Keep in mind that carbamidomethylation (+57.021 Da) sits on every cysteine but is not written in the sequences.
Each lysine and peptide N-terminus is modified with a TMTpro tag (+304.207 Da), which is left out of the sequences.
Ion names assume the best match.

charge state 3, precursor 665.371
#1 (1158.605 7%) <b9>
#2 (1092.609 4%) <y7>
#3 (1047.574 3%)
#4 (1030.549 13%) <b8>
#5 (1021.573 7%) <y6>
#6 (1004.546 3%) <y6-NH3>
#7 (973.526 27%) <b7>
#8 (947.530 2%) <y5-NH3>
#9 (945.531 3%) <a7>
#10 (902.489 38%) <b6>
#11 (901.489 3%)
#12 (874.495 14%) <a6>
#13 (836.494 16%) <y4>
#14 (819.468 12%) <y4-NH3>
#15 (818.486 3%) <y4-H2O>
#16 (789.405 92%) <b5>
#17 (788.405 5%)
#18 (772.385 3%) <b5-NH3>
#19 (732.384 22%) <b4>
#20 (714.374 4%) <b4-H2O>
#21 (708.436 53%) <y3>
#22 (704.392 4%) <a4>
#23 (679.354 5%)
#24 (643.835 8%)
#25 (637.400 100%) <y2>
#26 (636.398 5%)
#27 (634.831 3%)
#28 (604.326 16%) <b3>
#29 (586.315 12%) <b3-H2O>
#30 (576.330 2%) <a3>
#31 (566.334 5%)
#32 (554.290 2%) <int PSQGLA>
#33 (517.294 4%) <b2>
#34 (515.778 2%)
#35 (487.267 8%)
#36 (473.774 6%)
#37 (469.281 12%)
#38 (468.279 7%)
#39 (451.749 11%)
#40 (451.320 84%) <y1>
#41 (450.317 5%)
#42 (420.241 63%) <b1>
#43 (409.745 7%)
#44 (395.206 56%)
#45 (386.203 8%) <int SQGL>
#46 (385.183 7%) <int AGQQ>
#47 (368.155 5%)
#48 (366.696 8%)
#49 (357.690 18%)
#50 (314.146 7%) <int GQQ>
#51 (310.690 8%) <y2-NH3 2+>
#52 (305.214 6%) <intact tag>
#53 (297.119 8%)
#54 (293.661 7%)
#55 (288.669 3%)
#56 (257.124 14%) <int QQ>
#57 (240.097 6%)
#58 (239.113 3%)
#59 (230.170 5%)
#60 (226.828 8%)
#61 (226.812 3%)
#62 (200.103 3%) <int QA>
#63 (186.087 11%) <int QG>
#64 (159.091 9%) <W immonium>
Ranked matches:
- DPSQGLAGQQAWK | near certain, 99%
Modifications: only the fixed ones | Formula: C76[13C]14H142N20[15N]4O26 | Calculated mass: 1993.0878 Da | Bond coverage: 12 of 12 | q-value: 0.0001 | Source protein: Uncharacterized protein (Bd0149, Q6MRD8) | Organism: Bdellovibrio bacteriovorus | Observed mass: 1993.091 Da

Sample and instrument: Source organism: Bdellovibrio bacteriovorus HD100. Sample details: strain: HD100 and K-12 MG1655; material: cell pellet; genotype: wild type; medium: Ca/HEPES buffer. enzyme=trypsin. Mass spectrometer used: Orbitrap Fusion Lumos.